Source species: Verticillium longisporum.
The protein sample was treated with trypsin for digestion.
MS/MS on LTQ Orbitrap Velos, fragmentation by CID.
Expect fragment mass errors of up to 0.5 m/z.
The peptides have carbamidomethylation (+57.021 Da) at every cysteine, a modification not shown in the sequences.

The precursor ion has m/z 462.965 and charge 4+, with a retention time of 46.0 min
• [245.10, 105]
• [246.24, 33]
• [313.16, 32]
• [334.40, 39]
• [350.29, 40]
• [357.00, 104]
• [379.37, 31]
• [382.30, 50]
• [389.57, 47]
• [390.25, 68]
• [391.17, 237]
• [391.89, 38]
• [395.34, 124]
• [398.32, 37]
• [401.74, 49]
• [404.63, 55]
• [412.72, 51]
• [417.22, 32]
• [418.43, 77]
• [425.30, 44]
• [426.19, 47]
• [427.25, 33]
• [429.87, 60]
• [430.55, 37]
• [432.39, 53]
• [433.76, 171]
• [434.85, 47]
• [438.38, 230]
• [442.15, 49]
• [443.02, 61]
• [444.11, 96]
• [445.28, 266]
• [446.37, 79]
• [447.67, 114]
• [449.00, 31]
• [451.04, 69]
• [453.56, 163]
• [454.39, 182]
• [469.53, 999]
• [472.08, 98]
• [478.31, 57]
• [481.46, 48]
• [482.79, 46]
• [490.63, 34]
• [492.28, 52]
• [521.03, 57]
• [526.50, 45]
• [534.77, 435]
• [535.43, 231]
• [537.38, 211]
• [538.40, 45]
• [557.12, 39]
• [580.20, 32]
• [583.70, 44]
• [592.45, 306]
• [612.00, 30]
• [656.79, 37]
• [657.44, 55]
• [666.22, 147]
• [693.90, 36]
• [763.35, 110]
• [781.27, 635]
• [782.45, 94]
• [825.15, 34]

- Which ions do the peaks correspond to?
  390.25 is y3, 537.38 is y4, 666.22 is y5, 781.27 is y6, 391.17 is y6 2+, 492.28 is y8 2+, 395.34 is b3, 433.76 is b7 2+, 469.53 is b8 2+, 534.77 is b9 2+, 357.00 is b9 3+, 592.45 is b10 2+, 438.38 is b11 3+, 763.35 is y6-H2O, 538.40 is y4 iso1, 782.45 is y6 iso1

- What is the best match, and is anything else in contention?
  KHELPFNAMDEFHAY [high]

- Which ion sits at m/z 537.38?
  m/z 537.38 is y4: the last 4 residues (FHAY), charge 1+.

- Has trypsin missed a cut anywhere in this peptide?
  1 altogether: after K1.

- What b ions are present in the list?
  b3, b7, b8, b9, b10 and b11.